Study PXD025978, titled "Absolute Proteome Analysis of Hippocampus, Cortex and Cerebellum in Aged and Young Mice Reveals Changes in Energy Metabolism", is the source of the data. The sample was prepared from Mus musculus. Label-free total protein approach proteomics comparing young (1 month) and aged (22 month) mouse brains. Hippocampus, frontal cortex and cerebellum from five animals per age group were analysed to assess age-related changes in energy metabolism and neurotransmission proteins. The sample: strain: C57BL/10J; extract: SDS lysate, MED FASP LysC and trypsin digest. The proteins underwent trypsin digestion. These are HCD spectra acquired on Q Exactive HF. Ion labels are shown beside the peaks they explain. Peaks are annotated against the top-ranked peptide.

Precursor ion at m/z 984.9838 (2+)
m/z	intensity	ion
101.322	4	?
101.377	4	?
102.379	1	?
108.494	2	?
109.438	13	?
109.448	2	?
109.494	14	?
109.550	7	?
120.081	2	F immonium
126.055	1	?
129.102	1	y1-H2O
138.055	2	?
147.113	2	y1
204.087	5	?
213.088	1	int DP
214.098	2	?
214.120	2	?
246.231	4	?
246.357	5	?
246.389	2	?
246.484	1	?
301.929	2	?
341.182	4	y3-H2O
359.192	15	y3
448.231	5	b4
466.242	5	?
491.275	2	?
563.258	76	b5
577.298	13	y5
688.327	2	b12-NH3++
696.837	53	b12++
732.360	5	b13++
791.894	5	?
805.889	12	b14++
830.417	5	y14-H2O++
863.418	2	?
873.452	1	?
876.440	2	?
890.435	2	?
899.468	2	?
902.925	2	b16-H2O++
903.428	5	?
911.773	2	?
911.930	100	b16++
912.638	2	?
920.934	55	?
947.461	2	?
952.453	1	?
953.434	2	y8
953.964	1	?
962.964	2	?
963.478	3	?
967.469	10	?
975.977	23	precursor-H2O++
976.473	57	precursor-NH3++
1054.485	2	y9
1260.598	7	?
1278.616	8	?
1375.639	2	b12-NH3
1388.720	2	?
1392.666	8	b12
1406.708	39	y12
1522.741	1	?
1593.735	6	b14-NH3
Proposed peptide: FGSRDPVRTNFDAFPDK
Assignment confidence: 0.99
Mods: none
Chemical formula: C88H129N25O27
Monoisotopic mass: 1967.9490 Da
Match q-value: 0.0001
Organism: Mus musculus